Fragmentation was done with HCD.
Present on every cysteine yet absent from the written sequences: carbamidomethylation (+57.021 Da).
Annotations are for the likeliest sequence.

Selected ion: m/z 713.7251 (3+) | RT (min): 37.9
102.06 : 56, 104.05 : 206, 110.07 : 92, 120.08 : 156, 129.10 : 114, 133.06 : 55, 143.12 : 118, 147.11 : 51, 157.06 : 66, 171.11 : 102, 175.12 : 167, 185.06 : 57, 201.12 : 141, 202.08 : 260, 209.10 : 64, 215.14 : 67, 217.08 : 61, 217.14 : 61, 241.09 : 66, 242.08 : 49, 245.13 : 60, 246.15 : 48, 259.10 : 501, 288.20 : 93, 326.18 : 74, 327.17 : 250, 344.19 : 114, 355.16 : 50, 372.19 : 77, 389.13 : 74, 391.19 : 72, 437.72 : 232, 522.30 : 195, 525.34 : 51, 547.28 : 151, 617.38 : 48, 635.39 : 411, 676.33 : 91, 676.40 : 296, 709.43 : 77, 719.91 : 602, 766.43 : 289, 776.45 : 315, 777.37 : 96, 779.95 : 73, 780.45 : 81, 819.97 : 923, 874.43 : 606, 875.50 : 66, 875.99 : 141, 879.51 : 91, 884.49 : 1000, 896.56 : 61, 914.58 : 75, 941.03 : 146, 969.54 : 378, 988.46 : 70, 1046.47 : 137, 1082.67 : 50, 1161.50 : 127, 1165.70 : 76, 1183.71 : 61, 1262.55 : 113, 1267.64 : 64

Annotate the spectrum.
y1 +R at 175.12 | y2 +L at 288.20 | y6 at 709.43 | y11²⁺ at 676.40 | y12²⁺ +S at 719.91 | y13²⁺ +L at 776.45 | y14²⁺ +S at 819.97 | y15²⁺ +E at 884.49 | y16²⁺ +L at 941.03 | y17²⁺ +G at 969.54 | b2 +SN at 202.08 | b3 +G at 259.10 | b4 +L at 372.19 | y15-NH3²⁺ at 875.99 | b2-NH3 at 185.06 | b3-H2O at 241.09 | b3-NH3 at 242.08 | b4-NH3 at 355.16 | a4 at 344.19 | internal-GL-CO at 143.12 | internal-GL at 171.11 | internal-SL at 201.12 | internal-ES at 217.08 | imm(E) at 102.06 | imm(F) at 120.08

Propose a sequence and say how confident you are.
SNGLESLSPEFLRPVPQLR
Certainty: 0.99

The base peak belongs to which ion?
The ion y15²⁺ accounts for m/z 884.49: the last 15 residues (ESLSPEFLRPVPQLR), charge 2+.